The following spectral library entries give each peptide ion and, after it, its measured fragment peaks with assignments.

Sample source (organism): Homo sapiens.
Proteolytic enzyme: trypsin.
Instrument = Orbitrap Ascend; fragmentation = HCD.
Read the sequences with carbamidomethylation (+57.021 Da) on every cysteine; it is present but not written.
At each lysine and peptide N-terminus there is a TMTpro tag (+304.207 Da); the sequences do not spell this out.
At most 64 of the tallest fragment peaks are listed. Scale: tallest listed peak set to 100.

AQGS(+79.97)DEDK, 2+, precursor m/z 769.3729
230.170   4
305.214   4 = whole tag
348.256   2 = a(1)
376.251   7 = b(1)
388.288   2
451.320   9 = y(1)
504.310   4 = b(2)
561.332   2 = b(3)
566.347   2 = y(2)
630.353   3 = b(4)-H3PO4
677.379   1 = y(3)-H2O
695.390   5 = y(3)
711.379   5
711.872   2
720.384   100 = precursor-H3PO4²⁺
729.390   21
745.380   4 = b(5)-H3PO4
760.368   2 = precursor-H2O²⁺
763.390   2
810.416   3 = y(4)
843.358   1 = b(5)
874.423   1 = b(6)-H3PO4
879.437   2 = y(5)-H3PO4
936.459   4 = y(6)-H3PO4
989.449   7 = b(7)-H3PO4
1007.460   4
1046.510   1
1047.492   2
1064.518   2 = y(7)-H3PO4
1087.427   2 = b(7)
1135.555   3
1210.599   4
1261.609   1
1264.617   1
1266.629   2
1267.624   2
1277.635   4
1278.628   6
1279.626   10
1282.635   7
1283.640   8
1284.645   15
1302.655   2
1377.601   1
1381.616   1
1382.623   2
Confidence in the match: 99%

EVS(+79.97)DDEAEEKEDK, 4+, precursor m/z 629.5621
155.081   7
173.092   15 = int. EA-CO
185.055   7
201.087   29 = int. EA
230.170   15
241.081   14 = int. EE-H2O
245.076   22 = int. DE
259.092   12 = int. EE
272.171   5
305.213   44 = whole tag
316.113   6 = int. DEA
323.198   11
336.188   10
345.193   12
359.190   18
388.287   58
399.150   9
407.698   14
416.704   100
434.257   52 = b(1)
449.215   6
451.319   74 = y(1)
461.304   6
463.214   6
467.227   22
472.220   21
481.225   67
493.740   11
507.737   9
516.743   25
533.326   9 = b(2)
538.351   19
544.340   7 = int. EK-H2O
562.351   29 = int. EK
564.349   59 = y(4)²⁺
566.347   66 = y(2)
597.318   6
602.345   6 = b(3)-H3PO4
619.865   22 = y(5)-H2O²⁺
652.325   14
666.409   6
673.383   11 = int. EEK-H2O
675.381   6
677.379   18 = y(3)-H2O
684.385   16 = y(6)-H2O²⁺
691.396   24 = int. EEK
693.391   55 = y(6)²⁺
695.389   56 = y(3)
717.373   41 = b(4)-H3PO4
728.910   42 = y(7)²⁺
744.887   5
793.433   6 = y(8)²⁺
806.420   6 = int. EKED
832.400   78 = b(5)-H3PO4
849.367   10
930.377   17 = b(5)
933.448   7
935.465   8
961.442   55 = b(6)-H3PO4
966.557   7
1014.467   6
1032.480   24 = b(7)-H3PO4
1059.420   12 = b(6)
1161.515   8 = b(8)-H3PO4
Confidence in the match: 99%